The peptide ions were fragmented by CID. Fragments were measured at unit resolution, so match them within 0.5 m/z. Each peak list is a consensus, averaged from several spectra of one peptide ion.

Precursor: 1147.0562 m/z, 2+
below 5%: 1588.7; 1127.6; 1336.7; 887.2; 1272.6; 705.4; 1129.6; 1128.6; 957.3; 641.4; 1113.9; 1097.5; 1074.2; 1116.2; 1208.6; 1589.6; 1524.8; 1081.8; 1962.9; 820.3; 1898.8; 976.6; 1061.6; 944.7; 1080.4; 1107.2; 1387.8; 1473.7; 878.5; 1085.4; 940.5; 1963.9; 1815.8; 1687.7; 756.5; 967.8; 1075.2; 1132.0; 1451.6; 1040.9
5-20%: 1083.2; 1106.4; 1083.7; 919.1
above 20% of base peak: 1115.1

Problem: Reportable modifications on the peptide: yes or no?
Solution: Yep: oxidation on M11 and oxidation on M17.

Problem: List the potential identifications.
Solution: VLEDNSALDKM(ox)LQDVQM(ox)PSK
ID confidence: confident, 99%

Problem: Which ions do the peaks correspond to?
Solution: 705.4 is y6, 1336.7 is y11, 919.1 is y16^2, 1097.5 is y19^2, 957.3 is b9, 1473.7 is b13, 1588.7 is b14, 1962.9 is b17, 1074.2 is b19^2, 641.4 is b6-NH3, 1589.6 is b14 iso1, 1963.9 is b17 iso1

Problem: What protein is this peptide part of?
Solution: Dipeptidyl peptidase 4 (Dpp4, P14740), residues 494 to 513.

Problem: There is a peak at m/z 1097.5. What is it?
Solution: m/z 1097.5 = y19^2; the last 19 residues (LEDNSALDKMLQDVQMPSK), charge 2+.

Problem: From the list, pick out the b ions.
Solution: b9, b13, b14, b17 and b19.